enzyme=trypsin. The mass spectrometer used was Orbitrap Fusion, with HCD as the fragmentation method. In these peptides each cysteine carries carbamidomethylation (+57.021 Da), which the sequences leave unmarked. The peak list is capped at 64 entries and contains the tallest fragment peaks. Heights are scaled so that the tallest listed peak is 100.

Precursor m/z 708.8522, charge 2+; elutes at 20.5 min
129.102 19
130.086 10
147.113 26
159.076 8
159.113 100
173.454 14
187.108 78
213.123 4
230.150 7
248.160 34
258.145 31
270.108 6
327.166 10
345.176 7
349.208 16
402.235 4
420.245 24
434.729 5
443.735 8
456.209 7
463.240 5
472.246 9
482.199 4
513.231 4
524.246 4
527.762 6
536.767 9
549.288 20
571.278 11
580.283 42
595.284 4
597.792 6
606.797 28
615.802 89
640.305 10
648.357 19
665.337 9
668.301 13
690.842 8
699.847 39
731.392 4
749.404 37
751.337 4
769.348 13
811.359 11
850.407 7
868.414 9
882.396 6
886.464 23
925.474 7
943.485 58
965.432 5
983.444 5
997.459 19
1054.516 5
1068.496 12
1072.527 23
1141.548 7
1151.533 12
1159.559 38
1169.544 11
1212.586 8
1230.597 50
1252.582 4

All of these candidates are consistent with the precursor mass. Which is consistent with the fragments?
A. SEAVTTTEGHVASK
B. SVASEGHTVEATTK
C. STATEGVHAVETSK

B - SVASEGHTVEATTK.

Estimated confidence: almost certain
Annotated peaks: y1-H2O = 129.102, y1-NH3 = 130.086, y1 = 147.113, int. AS = 159.076, a2 = 159.113, b2 = 187.108, a3 = 230.150, y2 = 248.160, b3 = 258.145, b4-H2O = 327.166, b4 = 345.176, y3 = 349.208, y4-H2O = 402.235, y4 = 420.245, y8-H2O++ = 434.729, y8++ = 443.735, b5-H2O = 456.209, y9-H2O++ = 463.240, y9++ = 472.246, b6-H2O = 513.231, y10-H2O++ = 527.762, y10++ = 536.767, y5 = 549.288, y11-H2O++ = 571.278, y11++ = 580.283, y12-H2O++ = 606.797, y12++ = 615.802, a7 = 640.305, y6 = 648.357, y13++ = 665.337, b7 = 668.301, p-H2O++ = 699.847, y7-H2O = 731.392, y7 = 749.404, b8-H2O = 751.337, b8 = 769.348, b9-H2O = 850.407, b9 = 868.414, y8 = 886.464, y9-H2O = 925.474, y9 = 943.485, b10 = 997.459, y10-H2O = 1054.516, b11 = 1068.496, y10 = 1072.527, y11-H2O = 1141.548, b12-H2O = 1151.533, y11 = 1159.559, b12 = 1169.544, y12-H2O = 1212.586, y12 = 1230.597, b13-H2O = 1252.582